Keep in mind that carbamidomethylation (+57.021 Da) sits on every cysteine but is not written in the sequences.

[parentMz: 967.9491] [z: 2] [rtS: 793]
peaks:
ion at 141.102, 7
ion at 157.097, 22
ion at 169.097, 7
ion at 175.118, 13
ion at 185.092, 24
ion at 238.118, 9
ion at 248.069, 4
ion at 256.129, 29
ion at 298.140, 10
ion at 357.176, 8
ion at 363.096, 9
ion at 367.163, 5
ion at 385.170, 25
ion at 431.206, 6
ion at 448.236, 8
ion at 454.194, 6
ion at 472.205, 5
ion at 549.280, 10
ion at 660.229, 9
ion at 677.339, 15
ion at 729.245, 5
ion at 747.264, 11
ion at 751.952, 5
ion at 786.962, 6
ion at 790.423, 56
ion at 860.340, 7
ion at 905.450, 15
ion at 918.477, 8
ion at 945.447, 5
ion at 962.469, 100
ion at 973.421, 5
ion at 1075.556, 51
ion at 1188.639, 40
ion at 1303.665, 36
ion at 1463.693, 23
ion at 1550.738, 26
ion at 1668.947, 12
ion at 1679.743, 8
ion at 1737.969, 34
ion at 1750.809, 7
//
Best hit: SPAESCDLLGDIQTCIR
Posterior probability: 0.99
Could also be: n/a
Formula: C78H131N23O30S2; Theoretical neutral mass: 1933.8874 Da; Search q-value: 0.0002; Observed mass: 1933.884 Da; Order not shown by the fragments: S1-P2, C15-I16
Annotation:
  962.469 y8
  790.423 y6
  1075.556 y9
  1188.639 y10
  1303.665 y11
  256.129 b3
  1550.738 y13
  385.170 b4
  185.092 b2
  1463.693 y12
  157.097 a2
  677.339 y5
  905.450 y7
  175.118 y1
  747.264 b7
  549.280 y4
  298.140 internal PAE
  238.118 b3-H2O
  660.229 internal PAESCD
  363.096 internal SCD
  448.236 y3
  357.176 a4
  169.097 internal PA
  860.340 b8
  141.102 internal PA-CO
  1750.809 y15
  454.194 b5-H2O
  431.206 y3-NH3
  945.447 y8-NH3
  472.205 b5
  729.245 b7-H2O
  367.163 b4-H2O
  973.421 b9
  248.069 internal SC

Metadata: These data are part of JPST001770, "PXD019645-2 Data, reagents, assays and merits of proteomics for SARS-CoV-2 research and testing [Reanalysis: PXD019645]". Proteins were proteolysed with trypsin. The instrument used was Orbitrap Fusion Lumos.